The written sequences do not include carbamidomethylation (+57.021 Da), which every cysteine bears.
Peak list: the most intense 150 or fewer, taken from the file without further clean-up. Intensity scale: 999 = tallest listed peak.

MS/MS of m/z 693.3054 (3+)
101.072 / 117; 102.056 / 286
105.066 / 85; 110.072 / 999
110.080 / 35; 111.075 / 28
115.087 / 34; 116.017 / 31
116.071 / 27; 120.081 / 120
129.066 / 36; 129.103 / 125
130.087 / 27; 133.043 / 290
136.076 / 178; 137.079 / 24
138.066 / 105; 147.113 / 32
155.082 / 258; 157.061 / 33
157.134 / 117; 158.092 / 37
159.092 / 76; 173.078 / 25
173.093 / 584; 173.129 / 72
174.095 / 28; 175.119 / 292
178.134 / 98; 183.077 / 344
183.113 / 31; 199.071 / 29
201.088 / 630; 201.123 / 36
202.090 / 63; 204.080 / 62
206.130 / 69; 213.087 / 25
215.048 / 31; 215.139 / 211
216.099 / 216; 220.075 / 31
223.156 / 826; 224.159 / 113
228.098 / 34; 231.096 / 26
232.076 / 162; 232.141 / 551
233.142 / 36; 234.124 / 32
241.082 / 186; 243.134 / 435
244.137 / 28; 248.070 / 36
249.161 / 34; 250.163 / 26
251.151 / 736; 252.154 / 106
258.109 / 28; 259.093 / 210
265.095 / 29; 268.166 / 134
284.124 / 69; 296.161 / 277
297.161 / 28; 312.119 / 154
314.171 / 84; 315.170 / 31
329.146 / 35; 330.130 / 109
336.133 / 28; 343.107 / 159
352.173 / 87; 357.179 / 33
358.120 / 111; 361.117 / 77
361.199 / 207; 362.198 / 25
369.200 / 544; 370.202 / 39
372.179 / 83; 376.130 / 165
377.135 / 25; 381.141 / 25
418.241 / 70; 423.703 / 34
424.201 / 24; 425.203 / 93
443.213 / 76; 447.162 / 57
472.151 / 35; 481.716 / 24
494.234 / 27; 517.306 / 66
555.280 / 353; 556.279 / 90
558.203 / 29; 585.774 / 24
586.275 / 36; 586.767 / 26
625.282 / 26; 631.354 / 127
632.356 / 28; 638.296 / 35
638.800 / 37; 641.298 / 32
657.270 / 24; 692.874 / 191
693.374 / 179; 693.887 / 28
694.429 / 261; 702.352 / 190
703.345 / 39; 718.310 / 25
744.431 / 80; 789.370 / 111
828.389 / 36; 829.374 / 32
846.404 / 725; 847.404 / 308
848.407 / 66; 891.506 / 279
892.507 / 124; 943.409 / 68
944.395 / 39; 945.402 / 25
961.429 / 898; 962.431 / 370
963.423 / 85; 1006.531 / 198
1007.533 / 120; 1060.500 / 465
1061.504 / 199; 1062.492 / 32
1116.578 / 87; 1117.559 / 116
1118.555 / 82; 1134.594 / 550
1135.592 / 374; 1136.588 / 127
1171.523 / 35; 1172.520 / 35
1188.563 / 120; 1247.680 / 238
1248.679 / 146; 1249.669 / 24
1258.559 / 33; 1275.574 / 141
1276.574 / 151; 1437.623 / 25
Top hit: EALEEACSQVDGSFWHGR 99%
Mass error: -0.8 ppm; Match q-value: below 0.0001; Source protein: Nucleic acid-binding protein (NCU16466, V5IRR9); Protein positions: 139-156; Protein's organism: Neurospora crassa; Neutral mass: 2076.894 Da; Order not fixed by the main ion series: E1-A2, E5-A6
Peak labels: 175.119 (y1), 232.141 (y2), 369.200 (y3), 555.280 (y4), 702.352 (y5), 789.370 (y6), 846.404 (y7), 423.703 (y7++), 961.429 (y8), 1060.500 (y9), 1188.563 (y10), 1275.574 (y11), 638.296 (y11++), 718.310 (y12++), 201.088 (b2), 314.171 (b3), 443.213 (b4), 158.092 (y1-NH3), 352.173 (y3-NH3), 828.389 (y7-H2O), 829.374 (y7-NH3), 943.409 (y8-H2O), 944.395 (y8-NH3), 1171.523 (y10-NH3), 585.774 (y10-H2O++), 586.275 (y10-NH3++), 1258.559 (y11-NH3), 183.077 (b2-H2O), 296.161 (b3-H2O), 425.203 (b4-H2O), 625.282 (b6-H2O), 102.056 (a1), 173.093 (a2), 204.080 (int. AC-CO), 215.139 (int. LE-CO), 216.099 (int. SQ), 220.075 (int. CS-CO), 231.096 (int. EE-CO), 232.076 (int. AC), 241.082 (int. EE-H2O), 243.134 (int. LE), 248.070 (int. CS), 259.093 (int. EE), 312.119 (int. EEA-H2O), 330.130 (int. EEA), 343.107 (int. EAC-H2O), 358.120 (int. CSQ-H2O), 361.117 (int. EAC), 372.179 (int. LEE), 376.130 (int. CSQ), 101.072 (imm Q), 110.072 (imm H), 120.081 (imm F), 133.043 (imm C(cam)), 159.092 (imm W), 111.075 (imm H M+1), 174.095 (a2 M+1), 202.090 (b2 M+1), 233.142 (y2 M+1), 244.137 (int. LE M+1), 297.161 (b3-H2O M+1), 370.202 (y3 M+1), 377.135 (int. CSQ M+1), 424.201 (y7++ M+1), 556.279 (y4 M+1), 638.800 (y11++ M+1), 847.404 (y7 M+1), 848.407 (y7 M+2), 945.402 (y8-NH3 M+1), 962.431 (y8 M+1), 1061.504 (y9 M+1), 1172.520 (y10-NH3 M+1), 1276.574 (y11 M+1)

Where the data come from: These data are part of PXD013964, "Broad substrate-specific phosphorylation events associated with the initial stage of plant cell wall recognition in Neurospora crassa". The specimen is from Neurospora crassa. Sample conditions: strain: FGSC 2489; genotype: wild type; medium: Vogel's salts, pre-grown on 2% sucrose; treatment: cellobiose; dose: 0.5%; time: 2 minute. Proteins were subjected to digestion with trypsin. Instrument for these spectra: Q Exactive.